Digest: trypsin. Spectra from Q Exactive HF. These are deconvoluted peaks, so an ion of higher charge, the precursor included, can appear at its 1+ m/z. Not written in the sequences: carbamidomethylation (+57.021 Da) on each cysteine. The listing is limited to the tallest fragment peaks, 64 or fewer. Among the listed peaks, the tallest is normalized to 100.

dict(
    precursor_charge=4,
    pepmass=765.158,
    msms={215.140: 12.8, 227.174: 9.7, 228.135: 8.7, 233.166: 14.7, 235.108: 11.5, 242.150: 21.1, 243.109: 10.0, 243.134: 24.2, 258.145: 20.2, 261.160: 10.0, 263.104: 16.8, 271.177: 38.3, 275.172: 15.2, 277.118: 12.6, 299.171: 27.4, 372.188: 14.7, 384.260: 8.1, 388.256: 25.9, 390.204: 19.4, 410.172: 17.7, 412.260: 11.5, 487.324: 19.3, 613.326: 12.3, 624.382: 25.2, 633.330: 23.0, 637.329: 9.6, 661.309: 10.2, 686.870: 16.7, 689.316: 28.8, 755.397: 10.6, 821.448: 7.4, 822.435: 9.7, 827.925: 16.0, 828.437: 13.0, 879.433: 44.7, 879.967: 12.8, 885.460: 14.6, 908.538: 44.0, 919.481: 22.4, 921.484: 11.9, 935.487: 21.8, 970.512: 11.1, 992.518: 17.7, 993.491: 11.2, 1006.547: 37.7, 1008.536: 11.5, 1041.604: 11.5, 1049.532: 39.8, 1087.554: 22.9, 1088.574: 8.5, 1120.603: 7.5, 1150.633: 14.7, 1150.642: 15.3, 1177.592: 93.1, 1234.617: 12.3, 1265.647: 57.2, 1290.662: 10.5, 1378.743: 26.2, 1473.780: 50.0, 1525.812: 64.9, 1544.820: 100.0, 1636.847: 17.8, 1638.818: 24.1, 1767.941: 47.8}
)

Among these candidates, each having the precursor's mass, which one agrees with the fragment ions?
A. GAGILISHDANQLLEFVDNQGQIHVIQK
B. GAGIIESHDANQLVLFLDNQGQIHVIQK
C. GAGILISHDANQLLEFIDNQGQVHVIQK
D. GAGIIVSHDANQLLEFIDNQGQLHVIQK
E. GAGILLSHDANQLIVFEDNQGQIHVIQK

The answer is C. b and y ions matched to peaks: 14 for A, 6 for B, 18 for C, 7 for D and 12 for E.

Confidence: very strong, 99%
Explained peaks:
int(LE-28): 215.140
int(IL): 227.174
int(QV): 228.135
int(FI-28): 233.166
int(QL): 242.150
int(NQ): 243.109
int(LE): 243.134
y2-17: 258.145
int(FI): 261.160
a4: 271.177
y2: 275.172
int(EF): 277.118
b4: 299.171
a5: 384.260
y3: 388.256
int(LEF): 390.204
b5: 412.260
y4: 487.324
y5: 624.382
y11^2+: 633.330
b13-17^2+: 637.329
y14^2+: 827.925
y8: 908.538
b10: 935.487
b11: 1049.532
y19-18^2+: 1088.574
y10: 1150.633
b12: 1177.592
y11: 1265.647
b13: 1290.662
y12: 1378.743
y13: 1525.812
y14-18: 1636.847
y15: 1767.941